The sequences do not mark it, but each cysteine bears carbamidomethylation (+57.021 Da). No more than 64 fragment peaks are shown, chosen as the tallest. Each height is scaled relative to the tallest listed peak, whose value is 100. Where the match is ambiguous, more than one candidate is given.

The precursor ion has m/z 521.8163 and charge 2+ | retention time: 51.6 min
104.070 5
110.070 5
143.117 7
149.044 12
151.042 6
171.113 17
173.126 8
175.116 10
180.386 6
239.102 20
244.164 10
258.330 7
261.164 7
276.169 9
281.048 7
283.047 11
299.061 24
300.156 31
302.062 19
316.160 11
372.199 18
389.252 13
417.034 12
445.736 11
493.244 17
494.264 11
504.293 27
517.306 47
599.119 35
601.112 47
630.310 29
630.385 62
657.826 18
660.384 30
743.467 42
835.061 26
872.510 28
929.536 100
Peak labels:
y1	175.116
y2	276.169
y3	389.252
y4	517.306
y5	630.385
y6	743.467
y7	872.510
y8	929.536
b2	171.113
b3	300.156
a2	143.117
Proposed sequence: LGELLQLTR
Match confidence: near certain
Modified residues: none
Chemical formula: C46H83N13O14
Calculated monoisotopic mass: 1041.6182 Da
Error: -0.2 ppm
Matched intensity: 45%
Bond coverage: 8 of 8
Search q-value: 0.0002
Protein's organism: Drosophila melanogaster
Observed mass: 1041.618 Da
Residues whose order the peaks leave open: none

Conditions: organism=Drosophila melanogaster. Experimental condition: strain: S2 cells; material: nuclear extract; extract: immunoprecipitation eluate. Digestion was done with trypsin. Data acquired on Orbitrap Fusion Lumos.